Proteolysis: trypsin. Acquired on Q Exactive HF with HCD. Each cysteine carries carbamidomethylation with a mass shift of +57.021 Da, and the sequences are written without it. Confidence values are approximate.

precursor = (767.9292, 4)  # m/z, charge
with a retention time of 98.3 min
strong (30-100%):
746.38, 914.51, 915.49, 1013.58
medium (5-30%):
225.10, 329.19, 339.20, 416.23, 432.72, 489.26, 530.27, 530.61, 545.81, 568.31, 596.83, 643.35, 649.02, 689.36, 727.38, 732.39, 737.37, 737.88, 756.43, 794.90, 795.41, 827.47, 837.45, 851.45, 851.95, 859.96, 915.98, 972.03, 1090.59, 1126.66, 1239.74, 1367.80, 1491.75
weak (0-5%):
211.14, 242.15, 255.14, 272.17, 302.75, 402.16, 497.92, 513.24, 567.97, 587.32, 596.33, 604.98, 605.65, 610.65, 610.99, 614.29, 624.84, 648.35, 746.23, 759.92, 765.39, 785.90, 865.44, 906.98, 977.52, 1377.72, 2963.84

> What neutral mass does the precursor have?
Neutral mass: 3067.688 Da; formula: (m/z − 1.00728) × 4.

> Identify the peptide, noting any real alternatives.
HSFEIIHLLTGENPLQILVSAIINSGPR, secure, 99%

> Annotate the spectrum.
ion	m/z
y2	272.17
y3	329.19
y4	416.23
y5	530.27
y6	643.35
y7	756.43
y8	827.47
y9	914.51
y10	1013.58
y11	1126.66
y12	1239.74
y13	1367.80
b2	225.10
b5	614.29
b6	727.38
b7²⁺	432.72
b8	977.52
b8²⁺	489.26
b9	1090.59
b9²⁺	545.81
b10²⁺	596.33
b11²⁺	624.84
b12	1377.72
b12²⁺	689.36
b13	1491.75
b13²⁺	746.38
b13³⁺	497.92
b14²⁺	794.90
b15²⁺	851.45
b15³⁺	567.97
b16²⁺	915.49
b16³⁺	610.65
b17²⁺	972.03
b17³⁺	648.35
y2-NH3	255.14
y5-NH3	513.24
b10-H2O²⁺	587.32
b13-H2O²⁺	737.37
b13-NH3²⁺	737.88
b14-H2O²⁺	785.90
b16-NH3²⁺	906.98
int PL	211.14
int LQ	242.15
int PLQ	339.20
int TGEN	402.16
b16³⁺+i	610.99
b15²⁺+i	851.95

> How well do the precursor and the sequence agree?
Calc. m/z 767.9277, error +1.9 ppm.